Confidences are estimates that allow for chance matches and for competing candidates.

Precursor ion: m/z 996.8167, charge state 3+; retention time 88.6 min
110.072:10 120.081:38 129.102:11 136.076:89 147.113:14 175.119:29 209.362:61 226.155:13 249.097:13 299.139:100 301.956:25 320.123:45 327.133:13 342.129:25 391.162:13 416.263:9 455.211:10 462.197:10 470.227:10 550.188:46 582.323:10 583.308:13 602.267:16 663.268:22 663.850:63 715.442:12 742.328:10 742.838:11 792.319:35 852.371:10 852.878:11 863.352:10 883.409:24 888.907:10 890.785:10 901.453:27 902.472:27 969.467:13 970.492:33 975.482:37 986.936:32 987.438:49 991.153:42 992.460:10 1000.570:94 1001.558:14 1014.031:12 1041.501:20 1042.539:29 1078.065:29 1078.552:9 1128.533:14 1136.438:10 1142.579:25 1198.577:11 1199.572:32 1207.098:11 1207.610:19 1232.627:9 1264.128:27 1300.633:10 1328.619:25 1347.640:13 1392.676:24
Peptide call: FGDAANEEAGSHLTM(+15.99)VSTEEILLERPR
Est. probability: 0.90
Could also be: none in contention
Mods: oxidation on M15 | Mass error: -0.4 ppm | Matched intensity: 24% | Bond coverage: 10 of 26 | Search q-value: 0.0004 | Neutral mass: 2987.428 Da
Fragment annotation:
110.072 10 H immonium
120.081 38 F immonium
129.102 11 unassigned
136.076 89 unassigned
147.113 14 unassigned
175.119 29 y1
209.362 61 unassigned
226.155 13 unassigned
249.097 13 unassigned
299.139 100 unassigned
301.956 25 unassigned
320.123 45 b3
327.133 13 unassigned
342.129 25 unassigned
391.162 13 b4
416.263 9 unassigned
455.211 10 unassigned
462.197 10 b5
470.227 10 unassigned
550.188 46 unassigned
582.323 10 unassigned
583.308 13 unassigned
602.267 16 unassigned
663.268 22 unassigned
663.850 63 unassigned
715.442 12 unassigned
742.328 10 unassigned
742.838 11 unassigned
792.319 35 unassigned
852.371 10 unassigned
852.878 11 unassigned
863.352 10 unassigned
883.409 24 unassigned
888.907 10 unassigned
890.785 10 unassigned
901.453 27 unassigned
902.472 27 unassigned
969.467 13 unassigned
970.492 33 unassigned
975.482 37 p-CH4SO+++
986.936 32 unassigned
987.438 49 unassigned
991.153 42 unassigned
992.460 10 unassigned
1000.570 94 unassigned
1001.558 14 unassigned
1014.031 12 y17++
1041.501 20 unassigned
1042.539 29 y18++
1078.065 29 y19++
1078.552 9 unassigned
1128.533 14 unassigned
1136.438 10 unassigned
1142.579 25 y20++
1198.577 11 y21-NH3++
1199.572 32 unassigned
1207.098 11 y21++
1207.610 19 y21++ iso1
1232.627 9 unassigned
1264.128 27 y22++
1300.633 10 unassigned
1328.619 25 unassigned
1347.640 13 unassigned
1392.676 24 y25++

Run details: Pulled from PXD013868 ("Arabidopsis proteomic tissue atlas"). The sample was obtained from Arabidopsis thaliana. Tissues homogenized, trypsin digested; full proteome fractionated by hydrophilic strong anion exchange (24 fractions), phosphopeptides IMAC-enriched and basic RP fractionated; native SEC (Superose 6, 80 fractions); DDA on Q Exactive HF. Sample details: strain: Columbia-0; genotype: wild type. Protease used: trypsin. Acquisition: HCD on Q Exactive HF.